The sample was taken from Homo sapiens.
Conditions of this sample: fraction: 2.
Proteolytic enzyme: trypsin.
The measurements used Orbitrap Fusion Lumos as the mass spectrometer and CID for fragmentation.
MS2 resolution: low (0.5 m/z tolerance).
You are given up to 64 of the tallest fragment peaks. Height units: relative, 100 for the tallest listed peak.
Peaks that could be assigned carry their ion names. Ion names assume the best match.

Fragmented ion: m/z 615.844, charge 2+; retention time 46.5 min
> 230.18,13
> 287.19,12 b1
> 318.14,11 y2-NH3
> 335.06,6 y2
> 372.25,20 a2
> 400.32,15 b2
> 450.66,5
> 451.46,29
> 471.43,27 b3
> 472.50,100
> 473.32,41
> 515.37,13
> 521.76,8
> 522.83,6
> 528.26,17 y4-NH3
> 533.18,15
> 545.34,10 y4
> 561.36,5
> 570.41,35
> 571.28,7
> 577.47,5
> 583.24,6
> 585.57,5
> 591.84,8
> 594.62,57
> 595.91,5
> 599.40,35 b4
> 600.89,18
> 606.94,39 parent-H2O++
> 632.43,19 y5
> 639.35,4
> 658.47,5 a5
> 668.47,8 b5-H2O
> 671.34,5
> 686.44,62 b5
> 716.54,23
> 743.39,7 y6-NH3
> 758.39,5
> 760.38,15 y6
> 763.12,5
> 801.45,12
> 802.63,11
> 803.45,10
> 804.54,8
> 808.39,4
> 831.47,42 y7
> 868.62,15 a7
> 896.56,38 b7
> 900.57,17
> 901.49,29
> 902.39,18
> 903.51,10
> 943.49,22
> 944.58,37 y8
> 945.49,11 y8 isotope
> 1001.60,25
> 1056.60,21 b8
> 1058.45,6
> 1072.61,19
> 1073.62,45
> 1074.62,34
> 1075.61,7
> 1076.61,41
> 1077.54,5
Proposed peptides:
1. [TMT6plex]-GLAQSPLC[Carbamidomethyl]R (99%)
Formula: C49[13C]4H92N15[15N]O15S | Monoisotopic mass: 1229.6753 Da | Matched intensity: 39% | Bond coverage: 7 of 8